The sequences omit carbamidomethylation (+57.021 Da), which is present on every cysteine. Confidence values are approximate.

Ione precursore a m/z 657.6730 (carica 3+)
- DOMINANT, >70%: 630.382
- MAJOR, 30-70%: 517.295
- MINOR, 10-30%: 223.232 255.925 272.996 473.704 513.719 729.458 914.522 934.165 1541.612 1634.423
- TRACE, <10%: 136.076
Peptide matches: {"LSDDQLAENANAVIAAVEK": 0.60}
Neutral mass: 1969.997 Da
Assigned peaks:
- 517.295: y5
- 630.382: y6
- 729.458: y7
- 914.522: y9

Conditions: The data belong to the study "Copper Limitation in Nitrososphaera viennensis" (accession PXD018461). Material from Nitrososphaera viennensis EN76 was analysed. Experimental condition: strain: EN76; material: cells; treatment: copper limitation (TETA chelator); time: 13 days; extract: TRIzol protein extract. Digestion of the proteins employed trypsin. Instrument: Q Exactive Plus. Fragments with a clear isotope pattern were recalculated as singly charged ions.